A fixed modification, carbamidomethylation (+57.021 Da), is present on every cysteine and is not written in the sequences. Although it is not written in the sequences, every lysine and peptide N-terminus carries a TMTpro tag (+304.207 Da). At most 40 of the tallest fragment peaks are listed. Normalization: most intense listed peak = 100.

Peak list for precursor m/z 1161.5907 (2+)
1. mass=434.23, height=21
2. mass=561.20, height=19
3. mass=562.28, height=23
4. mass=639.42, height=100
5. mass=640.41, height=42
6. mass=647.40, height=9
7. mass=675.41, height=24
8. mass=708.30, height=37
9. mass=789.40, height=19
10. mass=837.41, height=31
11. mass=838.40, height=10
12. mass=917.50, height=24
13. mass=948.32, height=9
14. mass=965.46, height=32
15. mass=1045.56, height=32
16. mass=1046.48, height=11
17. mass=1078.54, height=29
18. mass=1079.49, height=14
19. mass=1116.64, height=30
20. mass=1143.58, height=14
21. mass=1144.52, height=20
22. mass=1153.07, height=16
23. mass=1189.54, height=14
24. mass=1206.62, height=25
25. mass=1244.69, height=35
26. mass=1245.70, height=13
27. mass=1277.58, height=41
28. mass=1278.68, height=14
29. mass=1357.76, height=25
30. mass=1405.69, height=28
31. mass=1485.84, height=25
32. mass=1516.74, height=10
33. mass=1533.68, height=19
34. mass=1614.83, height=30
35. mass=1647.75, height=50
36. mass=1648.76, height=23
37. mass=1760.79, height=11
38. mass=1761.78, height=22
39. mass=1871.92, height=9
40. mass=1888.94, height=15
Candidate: EQINQQAQLQEFGQSNR
How sure: 99%
Chemical formula: C91[13C]7H157N29[15N]2O34
Error: -0.7 ppm
Matched intensity: 90%
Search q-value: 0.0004
Taxon: Homo sapiens
Precursor neutral mass: 2321.167 Da
Order not fixed by the main ion series: G13-R17
Assignments:
639.42  y11++
1647.75  y14
1277.58  y11
708.30  y6
1244.69  b8
1045.56  b6
965.46  y8
837.41  y7
1614.83  b11
1116.64  b7
1078.54  y9
1405.69  y12
1357.76  b9
1485.84  b10
1206.62  y10
675.41  b3
917.50  b5
1648.76  y14 13C
562.28  b2
1761.78  b12
434.23  b1
561.20  y5
1533.68  y13
789.40  b4
1888.94  y16
1278.68  y11 13C
1079.49  y9 13C
1189.54  y10-NH3
1245.70  b8 13C
1760.79  y15
1046.48  b6 13C
838.40  y7 13C
1516.74  y13-NH3
1871.92  y16-NH3
647.40  a3

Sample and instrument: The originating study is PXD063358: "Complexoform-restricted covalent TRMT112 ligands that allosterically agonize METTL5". The biological material was derived from Homo sapiens. Recorded for this sample: strain: Ramos; material: cells; extract: streptavidin enrichment of probe-labelled proteins (protein-directed ABPP); method: TMT multiplex, MS3, Orbitrap; multiplexed conditions: DMSO or competitors FWG-1A, FWG-1B, FWG-2A, FWG-2B (50 µM, 3 h) followed by alkyne probes FWG-3A, FWG-3B, FWG-4A, FWG-4B (10 µM, 1 h); fraction: 05. The protease used was trypsin. Ions fragmented via CID. Fragment masses are of low resolution, good to about 0.5 m/z.